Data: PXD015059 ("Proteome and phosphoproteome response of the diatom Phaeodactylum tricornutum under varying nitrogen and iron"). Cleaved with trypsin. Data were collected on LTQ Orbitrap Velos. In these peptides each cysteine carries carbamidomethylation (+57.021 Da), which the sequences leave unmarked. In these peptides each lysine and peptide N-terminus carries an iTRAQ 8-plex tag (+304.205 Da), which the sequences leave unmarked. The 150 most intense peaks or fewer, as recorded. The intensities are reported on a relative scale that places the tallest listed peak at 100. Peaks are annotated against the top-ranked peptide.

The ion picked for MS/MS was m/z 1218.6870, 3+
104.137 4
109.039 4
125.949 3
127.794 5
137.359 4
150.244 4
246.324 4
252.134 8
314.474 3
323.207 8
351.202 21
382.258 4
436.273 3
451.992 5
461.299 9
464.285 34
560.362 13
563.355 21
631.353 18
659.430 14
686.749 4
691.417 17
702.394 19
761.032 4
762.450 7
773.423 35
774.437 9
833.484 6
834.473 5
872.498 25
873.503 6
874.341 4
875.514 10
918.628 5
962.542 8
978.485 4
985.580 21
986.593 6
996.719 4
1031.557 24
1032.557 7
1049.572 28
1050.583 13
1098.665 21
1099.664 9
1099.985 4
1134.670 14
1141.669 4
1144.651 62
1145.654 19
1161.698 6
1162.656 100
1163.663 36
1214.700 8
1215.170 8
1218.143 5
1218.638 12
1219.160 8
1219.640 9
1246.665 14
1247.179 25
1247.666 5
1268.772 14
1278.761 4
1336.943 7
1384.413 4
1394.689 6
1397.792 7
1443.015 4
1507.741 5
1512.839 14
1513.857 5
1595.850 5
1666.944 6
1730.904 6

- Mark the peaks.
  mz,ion
631.353,y6+
702.394,y7+
773.423,y8+
872.498,y9+
985.580,y10+
1098.665,y11+
1268.772,y13+
1397.792,y14+
1730.904,y17+
1246.665,y25++
461.299,b2+
560.362,b3+
659.430,b4+
875.514,b6+
962.542,b7+
1049.572,b8+
1162.656,b9+
1512.839,b13+
1031.557,b8-H2O+
1144.651,b9-H2O+
1134.670,a9+
252.134,internal PPG
351.202,internal PPGV
464.285,internal PPGVI
563.355,internal PPGVIV
873.503,y9+ 13C
1032.557,b8-H2O+ 13C
1050.583,b8+ 13C
1099.664,y11+ 13C
1145.654,b9-H2O+ 13C
1163.663,b9+ 13C

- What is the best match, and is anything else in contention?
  {"GVVVTDSSIPPGVIVQAAM[Oxidation]DEGLLLVAAGSNVVR": 0.90}

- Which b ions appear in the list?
  b2, b3, b4, b6, b7, b8, b9 and b13.

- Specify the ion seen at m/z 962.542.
  m/z 962.542, ion b7+, the first 7 residues (GVVVTDS), charge 1+.

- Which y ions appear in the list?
  y6, y7, y8, y9, y10, y11, y13, y14, y17 and y25.

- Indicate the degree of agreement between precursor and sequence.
  Error +10.3 ppm vs. calculated m/z 1218.6745.